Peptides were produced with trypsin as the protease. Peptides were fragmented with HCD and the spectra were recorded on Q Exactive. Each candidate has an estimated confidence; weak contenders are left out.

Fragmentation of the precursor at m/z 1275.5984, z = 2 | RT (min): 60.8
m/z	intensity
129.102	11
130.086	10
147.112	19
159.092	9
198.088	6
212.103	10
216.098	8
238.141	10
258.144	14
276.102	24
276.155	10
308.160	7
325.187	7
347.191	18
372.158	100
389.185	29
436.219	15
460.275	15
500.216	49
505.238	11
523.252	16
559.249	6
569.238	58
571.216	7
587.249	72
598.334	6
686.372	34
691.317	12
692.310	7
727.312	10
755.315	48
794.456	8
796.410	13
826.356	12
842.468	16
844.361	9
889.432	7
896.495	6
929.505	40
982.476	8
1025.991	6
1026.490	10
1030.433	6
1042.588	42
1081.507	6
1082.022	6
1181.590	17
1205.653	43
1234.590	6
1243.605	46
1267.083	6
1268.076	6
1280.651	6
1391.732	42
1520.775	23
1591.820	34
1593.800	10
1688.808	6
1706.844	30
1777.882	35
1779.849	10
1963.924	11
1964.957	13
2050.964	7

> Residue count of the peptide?
21 residues.

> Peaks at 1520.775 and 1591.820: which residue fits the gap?
Between the peaks lies a gap of 71.045, matching alanine (A), for which the residue mass is 71.037.

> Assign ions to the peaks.
129.102: y1-H2O
130.086: y1-NH3
147.112: y1
159.092: W immonium
198.088: QS-H2O internal
216.098: QS internal
258.144: y2-H2O
276.102: M(ox)Q internal
276.155: y2
308.160: b3-CH4SO
347.191: y3
372.158: b3
389.185: IM(ox)Q internal
436.219: b4-CH4SO
460.275: y4
500.216: b4
523.252: b5-CH4SO
569.238: b5-H2O
587.249: b5
686.372: y6
755.315: b6-H2O
796.410: y13++
826.356: b7-H2O
842.468: y7
844.361: b7
889.432: y15++
929.505: y8
982.476: y16++
1025.991: y17++
1026.490: y17++ iso1
1030.433: b9
1042.588: y9
1081.507: y18-NH3++
1205.653: y10
1243.605: precursor-CH4SO++
1267.083: precursor-NH3++
1391.732: y11
1520.775: y12
1591.820: y13
1688.808: y14-H2O
1706.844: y14
1777.882: y15
2050.964: y17

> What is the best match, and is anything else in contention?
1) (pyro)-QIM(ox)QSWADAEWYLSRPELAEK	near certain

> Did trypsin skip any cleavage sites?
Missed cleavages: none.

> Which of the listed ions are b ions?
b3, b4, b5, b7 and b9.